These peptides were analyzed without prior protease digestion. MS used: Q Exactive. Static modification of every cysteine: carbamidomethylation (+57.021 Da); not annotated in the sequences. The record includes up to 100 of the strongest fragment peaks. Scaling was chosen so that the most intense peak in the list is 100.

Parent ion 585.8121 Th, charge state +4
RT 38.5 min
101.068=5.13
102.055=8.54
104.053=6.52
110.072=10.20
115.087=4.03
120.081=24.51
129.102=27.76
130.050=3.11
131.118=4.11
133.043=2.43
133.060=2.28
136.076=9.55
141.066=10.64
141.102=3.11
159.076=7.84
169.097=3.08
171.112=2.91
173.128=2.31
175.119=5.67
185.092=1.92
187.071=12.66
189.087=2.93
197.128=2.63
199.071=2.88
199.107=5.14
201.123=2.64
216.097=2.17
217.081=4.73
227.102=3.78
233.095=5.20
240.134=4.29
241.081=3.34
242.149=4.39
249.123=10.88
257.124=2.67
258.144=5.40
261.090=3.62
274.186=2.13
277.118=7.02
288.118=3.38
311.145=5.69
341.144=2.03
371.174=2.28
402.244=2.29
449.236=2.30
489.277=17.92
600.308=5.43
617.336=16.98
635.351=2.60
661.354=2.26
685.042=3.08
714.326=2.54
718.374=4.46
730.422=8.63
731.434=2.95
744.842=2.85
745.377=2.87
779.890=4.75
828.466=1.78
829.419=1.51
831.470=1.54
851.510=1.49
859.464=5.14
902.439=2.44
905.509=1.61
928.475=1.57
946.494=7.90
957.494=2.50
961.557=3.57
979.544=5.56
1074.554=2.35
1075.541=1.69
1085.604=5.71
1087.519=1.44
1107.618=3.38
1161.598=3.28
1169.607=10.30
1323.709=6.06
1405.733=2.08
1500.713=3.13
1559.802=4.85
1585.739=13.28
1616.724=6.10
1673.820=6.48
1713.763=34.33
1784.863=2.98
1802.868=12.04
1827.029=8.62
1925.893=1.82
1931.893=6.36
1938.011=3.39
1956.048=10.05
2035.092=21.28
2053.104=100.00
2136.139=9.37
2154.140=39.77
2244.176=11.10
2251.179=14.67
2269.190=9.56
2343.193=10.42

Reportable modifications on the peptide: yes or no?
Modifications to report: none.

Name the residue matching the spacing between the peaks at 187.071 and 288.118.
Delta = 101.047; match: threonine (T) (residue mass 101.048).

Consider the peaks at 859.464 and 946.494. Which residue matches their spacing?
The difference is 87.030, which corresponds to serine (S), residue mass 87.032.

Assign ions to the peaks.
y1 +R (175.119), y2 +V (274.186), y3 +Q (402.244), y4 +S (489.277), y5 +Q (617.336), y6 +L (730.422), y7 +E (859.464), y8 +S (946.494), y9 +Q (1074.554), y15 (1827.029), y16 +E (1956.048), y17 +P (2053.104), y17³⁺ (685.042), y18 +T (2154.140), y19 +D (2269.190), b2 +AD (187.071), b3 +T (288.118), y5-NH3 (600.308), y8-H2O (928.475), y15-NH3²⁺ (905.509), y17-H2O (2035.092), y18-H2O (2136.139), y19-H2O (2251.179), a2 (159.076), internal TP-CO (171.112), internal DT-CO (189.087), internal DT-H2O (199.071), internal TP (199.107), internal QS (216.097), internal DT (217.081), internal PE (227.102), internal LQ (242.149), internal QQ (257.124), internal PEN (341.144), Imm-E (102.055)

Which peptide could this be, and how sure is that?
  ADTPENLRLKQQSELQSQVR (prob. 99%)

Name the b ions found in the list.
b2 and b3.

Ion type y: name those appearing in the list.
y1, y2, y3, y4, y5, y6, y7, y8, y9, y15, y16, y17, y18 and y19.

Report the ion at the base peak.
The peak at m/z 2053.104 is y17: the last 17 residues (PENLRLKQQSELQSQVR), charge 1+.